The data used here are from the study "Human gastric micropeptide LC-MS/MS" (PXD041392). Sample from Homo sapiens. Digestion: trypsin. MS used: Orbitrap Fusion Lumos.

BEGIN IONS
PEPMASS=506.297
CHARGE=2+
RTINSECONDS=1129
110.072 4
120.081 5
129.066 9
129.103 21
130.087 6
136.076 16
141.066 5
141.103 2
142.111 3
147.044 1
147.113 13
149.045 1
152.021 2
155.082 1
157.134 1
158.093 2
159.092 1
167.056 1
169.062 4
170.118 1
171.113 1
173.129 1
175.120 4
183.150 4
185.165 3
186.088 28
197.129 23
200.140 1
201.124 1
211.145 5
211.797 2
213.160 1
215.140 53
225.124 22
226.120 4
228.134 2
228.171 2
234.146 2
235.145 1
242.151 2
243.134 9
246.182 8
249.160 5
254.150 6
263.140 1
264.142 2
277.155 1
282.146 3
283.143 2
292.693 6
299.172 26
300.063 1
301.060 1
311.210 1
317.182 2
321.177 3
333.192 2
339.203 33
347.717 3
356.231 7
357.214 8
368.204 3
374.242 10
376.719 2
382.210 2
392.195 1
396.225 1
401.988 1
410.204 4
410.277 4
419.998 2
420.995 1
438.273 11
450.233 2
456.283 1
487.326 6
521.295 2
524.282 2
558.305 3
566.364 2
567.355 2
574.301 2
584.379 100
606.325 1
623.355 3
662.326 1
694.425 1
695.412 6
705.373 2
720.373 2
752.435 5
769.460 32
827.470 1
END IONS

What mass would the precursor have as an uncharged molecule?
(m/z − 1.00728) × 2 = 1010.579 Da.

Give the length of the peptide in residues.
Residue count: 9.

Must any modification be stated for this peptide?
None to report.

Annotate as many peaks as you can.
147.113  y1 +K
246.182  y2 +V
374.242  y3 +Q
487.326  y4 +L
584.379  y5 +P
292.693  y5 2+
769.460  y7 +GQ
243.134  b2 +EL
129.103  y1-H2O
130.087  y1-NH3
228.171  y2-H2O
356.231  y3-H2O
357.214  y3-NH3
567.355  y5-NH3
695.412  y6-NH3
752.435  y7-NH3
376.719  y7-NH3 2+
225.124  b2-H2O
282.146  b3-H2O
410.204  b4-H2O
215.140  a2
158.093  internal-GQ-CO
171.113  internal-LG
183.150  internal-PL-CO
186.088  internal-GQ
200.140  internal-QV-CO
211.145  internal-PL
226.120  internal-QP
228.134  internal-QV
242.151  internal-LQ
283.143  internal-GQP
299.172  internal-LGQ
339.203  internal-QPL
396.225  internal-LGQP
438.273  internal-PLQV

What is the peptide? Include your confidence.
1. ELGQPLQVK (high)

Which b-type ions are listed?
b2.

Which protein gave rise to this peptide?
Potassium-transporting ATPase subunit beta (ATP4B, P51164), residues 209 to 217.

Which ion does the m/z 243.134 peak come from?
m/z 243.134 represents b2, namely the first 2 residues (EL), charge 1+.

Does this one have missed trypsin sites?
The peptide contains none.